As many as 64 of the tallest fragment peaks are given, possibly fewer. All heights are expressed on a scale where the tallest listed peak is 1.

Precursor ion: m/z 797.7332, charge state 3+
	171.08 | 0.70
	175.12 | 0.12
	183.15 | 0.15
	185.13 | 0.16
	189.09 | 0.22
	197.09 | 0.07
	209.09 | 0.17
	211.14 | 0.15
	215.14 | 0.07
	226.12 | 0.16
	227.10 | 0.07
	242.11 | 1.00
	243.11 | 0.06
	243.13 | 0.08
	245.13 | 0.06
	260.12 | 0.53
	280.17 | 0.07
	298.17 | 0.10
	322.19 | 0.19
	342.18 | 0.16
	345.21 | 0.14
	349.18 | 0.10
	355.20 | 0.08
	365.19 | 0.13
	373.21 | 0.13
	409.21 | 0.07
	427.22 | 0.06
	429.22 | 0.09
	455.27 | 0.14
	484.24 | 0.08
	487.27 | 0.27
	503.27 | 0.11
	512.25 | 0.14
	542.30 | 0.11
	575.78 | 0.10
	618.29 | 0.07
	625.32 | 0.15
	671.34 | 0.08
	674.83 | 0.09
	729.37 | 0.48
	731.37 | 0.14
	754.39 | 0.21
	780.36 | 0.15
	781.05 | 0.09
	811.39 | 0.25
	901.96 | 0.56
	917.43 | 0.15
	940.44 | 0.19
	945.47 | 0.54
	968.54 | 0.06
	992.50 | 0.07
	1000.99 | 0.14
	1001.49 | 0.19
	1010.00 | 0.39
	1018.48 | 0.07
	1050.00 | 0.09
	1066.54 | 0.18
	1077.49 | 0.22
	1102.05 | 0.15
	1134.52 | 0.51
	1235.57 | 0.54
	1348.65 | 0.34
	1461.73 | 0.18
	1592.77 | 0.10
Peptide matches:
* TSALESPIMLLTGHEGEIYSSR (99%)
Modified residues: none; Precursor mass error: -0.4 ppm; Backbone bonds with an ion: 16 of 21; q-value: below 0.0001; From protein: U5 small nuclear ribonucleoprotein 40 kDa protein (NEMVEDRAFT_v1g239937, A7RQB4); Location: 44-65; Species: Nematostella vectensis; Precursor neutral mass: 2390.178 Da; Order not fixed by the main ion series: T1-S2, P7-I8, G16-I18
Assignments: [(171.08, "b2-H2O"), (175.12, "y1"), (183.15, "internal PI-CO"), (185.13, "internal AL"), (189.09, "b2"), (211.14, "internal PI"), (215.14, "internal LT"), (242.11, "b3-H2O"), (243.13, "internal LE"), (245.13, "internal IM"), (260.12, "b3"), (280.17, "internal SPI-H2O"), (298.17, "internal SPI"), (342.18, "internal PIM"), (345.21, "a4"), (349.18, "y3"), (355.20, "b4-H2O"), (373.21, "b4"), (427.22, "internal LESP"), (429.22, "internal SPIM"), (455.27, "internal PIML"), (484.24, "b5-H2O"), (512.25, "y4"), (618.29, "y11²⁺"), (674.83, "y12²⁺"), (731.37, "y13²⁺"), (811.39, "y7"), (901.96, "y16²⁺"), (940.44, "y8"), (945.47, "y17²⁺"), (1000.99, "y18-H2O²⁺"), (1001.49, "y18-NH3²⁺"), (1010.00, "y18²⁺"), (1066.54, "y19²⁺"), (1077.49, "y9"), (1102.05, "y20²⁺"), (1134.52, "y10"), (1235.57, "y11"), (1348.65, "y12"), (1461.73, "y13"), (1592.77, "y14")]

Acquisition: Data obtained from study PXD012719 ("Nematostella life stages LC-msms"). The sample derives from Nematostella vectensis. The peptides result from digestion with trypsin. Measured on Q Exactive (HCD).